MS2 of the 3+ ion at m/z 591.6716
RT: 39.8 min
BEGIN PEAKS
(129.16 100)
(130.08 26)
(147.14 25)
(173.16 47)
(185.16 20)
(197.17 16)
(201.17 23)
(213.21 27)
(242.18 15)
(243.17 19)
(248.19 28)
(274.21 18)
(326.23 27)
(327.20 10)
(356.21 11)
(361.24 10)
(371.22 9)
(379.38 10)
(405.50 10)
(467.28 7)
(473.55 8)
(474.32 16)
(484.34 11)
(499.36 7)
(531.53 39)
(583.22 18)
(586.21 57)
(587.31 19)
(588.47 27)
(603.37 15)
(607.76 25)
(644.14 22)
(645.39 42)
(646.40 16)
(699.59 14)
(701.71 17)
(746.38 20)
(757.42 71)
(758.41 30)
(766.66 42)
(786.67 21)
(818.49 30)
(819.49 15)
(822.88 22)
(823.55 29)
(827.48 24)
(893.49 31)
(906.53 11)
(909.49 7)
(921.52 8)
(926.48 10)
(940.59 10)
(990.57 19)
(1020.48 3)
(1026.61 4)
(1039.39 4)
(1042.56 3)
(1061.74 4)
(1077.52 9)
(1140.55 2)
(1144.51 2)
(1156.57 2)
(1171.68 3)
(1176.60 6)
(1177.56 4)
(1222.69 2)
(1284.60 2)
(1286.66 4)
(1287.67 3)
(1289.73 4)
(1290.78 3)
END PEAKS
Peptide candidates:
1. KLEILDDKSQELLTK | 0.99
Mods: none
Mass error: -0.1 ppm
Backbone bonds with an ion: 14 of 14
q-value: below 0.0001
Protein's organism: Mus musculus
Stretches of unproven order: none
Fragment annotation: y1-H2O (129.16), y1 (147.14), b2 (242.18), y2 (248.19), y3 (361.24), b3 (371.22), b7-H2O(2+) (405.50), b4-NH3 (467.28), y4 (474.32), b4 (484.34), y9(2+) (531.53), y5 (603.37), y11(2+) (645.39), y12(2+) (701.71), y13-H2O(2+) (757.42), y13(2+) (766.66), y7 (818.49), y7 iso1 (819.49), y14(2+) (822.88), b7 (827.48), b9 (1042.56), y9 (1061.74), y10 (1176.60), y10 iso1 (1177.56), y11 (1289.73), y11 iso1 (1290.78)

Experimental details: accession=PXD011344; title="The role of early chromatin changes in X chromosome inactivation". Organism(s): Mus musculus. Experimental condition: strain: TX1072 female embryonic stem cell line or derived clone; material: embryonic stem cell nuclear extract; extract: anti-FLAG immunoprecipitation, on-bead digest. Cleavage enzyme: trypsin. Instrument and fragmentation method: Orbitrap Fusion, HCD. The fragment scans are low resolution (about ±0.5 m/z).